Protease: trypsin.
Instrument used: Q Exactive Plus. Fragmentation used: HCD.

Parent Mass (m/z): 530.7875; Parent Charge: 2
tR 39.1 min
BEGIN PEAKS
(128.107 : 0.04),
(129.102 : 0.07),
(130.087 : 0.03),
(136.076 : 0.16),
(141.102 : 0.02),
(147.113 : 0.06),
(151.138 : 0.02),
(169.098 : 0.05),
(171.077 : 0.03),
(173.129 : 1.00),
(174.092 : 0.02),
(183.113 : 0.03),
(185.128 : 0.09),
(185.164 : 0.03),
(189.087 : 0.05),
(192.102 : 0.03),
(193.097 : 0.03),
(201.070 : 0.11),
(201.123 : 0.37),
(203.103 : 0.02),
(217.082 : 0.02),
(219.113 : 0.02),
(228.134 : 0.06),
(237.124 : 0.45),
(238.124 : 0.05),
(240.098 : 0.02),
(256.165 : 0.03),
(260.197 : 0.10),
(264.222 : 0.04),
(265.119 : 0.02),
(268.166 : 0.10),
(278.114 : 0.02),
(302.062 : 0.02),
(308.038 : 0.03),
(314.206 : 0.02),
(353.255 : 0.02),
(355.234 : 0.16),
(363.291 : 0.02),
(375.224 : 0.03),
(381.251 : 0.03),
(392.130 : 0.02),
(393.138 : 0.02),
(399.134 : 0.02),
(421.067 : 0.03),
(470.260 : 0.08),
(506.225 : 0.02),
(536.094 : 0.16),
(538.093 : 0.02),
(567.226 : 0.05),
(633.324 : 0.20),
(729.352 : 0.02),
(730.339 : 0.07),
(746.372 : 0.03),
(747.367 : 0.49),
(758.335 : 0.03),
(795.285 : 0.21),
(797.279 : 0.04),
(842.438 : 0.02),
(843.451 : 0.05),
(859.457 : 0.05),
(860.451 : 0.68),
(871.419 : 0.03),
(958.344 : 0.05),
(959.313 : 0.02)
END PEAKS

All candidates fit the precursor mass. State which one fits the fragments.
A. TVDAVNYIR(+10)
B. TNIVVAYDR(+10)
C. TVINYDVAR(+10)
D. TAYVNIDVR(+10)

The answer is C.

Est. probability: 0.99
Fragment ions:
185.128,y1 +R(+10)
256.165,y2 +A
355.234,y3 +V
470.260,y4 +D
633.324,y5 +Y
747.367,y6 +N
860.451,y7 +I
201.123,b2 +TV
314.206,b3 +I
729.352,y6-18
730.339,y6-17
842.438,y7-18
183.113,b2-18
173.129,a2
228.134,int IN
278.114,int NY
393.138,int NYD
506.225,int INYD
136.076,imm(Y)